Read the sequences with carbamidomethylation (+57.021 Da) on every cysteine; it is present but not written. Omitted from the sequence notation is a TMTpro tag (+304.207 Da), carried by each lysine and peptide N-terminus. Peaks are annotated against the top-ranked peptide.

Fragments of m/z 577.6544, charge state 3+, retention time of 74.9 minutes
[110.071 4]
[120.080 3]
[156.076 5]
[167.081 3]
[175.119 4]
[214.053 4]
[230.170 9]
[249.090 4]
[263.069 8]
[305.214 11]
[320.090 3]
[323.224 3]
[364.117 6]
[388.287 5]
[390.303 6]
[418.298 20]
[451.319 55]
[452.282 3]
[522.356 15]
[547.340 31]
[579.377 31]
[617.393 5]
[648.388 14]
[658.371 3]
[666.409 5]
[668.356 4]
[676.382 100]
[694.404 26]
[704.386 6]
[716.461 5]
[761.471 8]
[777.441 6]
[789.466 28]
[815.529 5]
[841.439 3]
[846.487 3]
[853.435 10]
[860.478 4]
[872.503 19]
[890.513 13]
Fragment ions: 249.090 int TM(+15.99) | 263.069 int M(+15.99)D | 305.214 tag ion | 320.090 int M(+15.99)DG | 364.117 int TM(+15.99)D | 390.303 a1 | 418.298 b1 | 451.319 y1 | 522.356 y2 | 547.340 b2 | 579.377 y3 | 648.388 a3 | 658.371 b3-H2O | 676.382 b3 | 694.404 y4 | 761.471 a4 | 777.441 y5-CH4SO | 789.466 b4 | 841.439 y5 | 872.503 b5-H2O | 890.513 b5
Proposed sequence: LEEITM(+15.99)DGAK
ID confidence: 0.99
Mods: oxidation on M6; Elemental formula: C62[13C]14H129N13[15N]4O25S; Monoisotopic mass: 1729.9417 Da; Error: -0.2 ppm; Explained intensity: 82%; Bond coverage: 9 of 9; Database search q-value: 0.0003; Protein: Nucleolar protein 56 (Nop56, Q9D6Z1); Position in protein: 231-240; Protein's organism: Mus musculus; Observed mass: 1729.941 Da

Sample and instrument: The sample derives from Mus musculus. Recorded for this sample: material: chondrocytes; extract: total protein (unenriched); fraction: 10. The enzyme used for digestion was trypsin. Spectrometer: Orbitrap Fusion Lumos.